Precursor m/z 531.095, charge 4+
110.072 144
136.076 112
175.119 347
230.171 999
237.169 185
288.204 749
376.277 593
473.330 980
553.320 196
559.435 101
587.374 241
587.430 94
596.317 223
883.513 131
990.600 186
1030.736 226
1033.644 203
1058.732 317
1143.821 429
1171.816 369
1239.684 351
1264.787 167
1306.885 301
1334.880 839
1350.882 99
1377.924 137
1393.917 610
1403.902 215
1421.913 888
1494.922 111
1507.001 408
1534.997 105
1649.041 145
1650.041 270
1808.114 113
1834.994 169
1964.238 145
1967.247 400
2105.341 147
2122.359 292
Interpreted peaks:
376.277 y1 +K[+229.1629]
473.330 y2 +P
237.169 y2++
587.374 y3 +N
587.430 b1 +[+229.1629]-K[+229.1629]
1058.732 b3 +NK[+229.1629]
1171.816 b4 +I
1334.880 b5 +Y
1421.913 b6 +S
1534.997 b7 +I
1649.041 b8 +N
1403.902 b6-H2O
559.435 a1
1030.736 a3
1143.821 a4
1306.885 a5
1393.917 a6
1507.001 a7
136.076 imm(Y)
230.171 whole tag
1650.041 b8 iso1
Proposed sequence: [+229.1629]-K[+229.1629]NK[+229.1629]IYSINPK[+229.1629]
P(correct): 99%
Formula: C87[13C]16H173N19[15N]4O23; Calculated mass: 2120.3493 Da; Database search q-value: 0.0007; From protein: PH-interacting protein (PHIP, Q8WWQ0); Position in protein: 980-989; Measured neutral mass: 2120.351 Da; Stretches of unproven order: N2-K3

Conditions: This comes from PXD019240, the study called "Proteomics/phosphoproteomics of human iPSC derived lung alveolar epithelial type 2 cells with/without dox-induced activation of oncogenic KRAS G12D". The sample under study is from Homo sapiens. Experimental condition: strain: iPSC line with NKX2-1 GFP and SFTPC tdTomato reporters; material: iPSC-derived alveolar epithelial type 2 cells; genotype: doxycycline-inducible KRAS G12D in AAVS1; extract: whole proteome; tmt mix: doxycycline vs vehicle. Proteins were digested with trypsin. Which instrument? Q Exactive HF-X. The peak lists were processed by MaxQuant, which moves fragments of known charge to their 1+ m/z.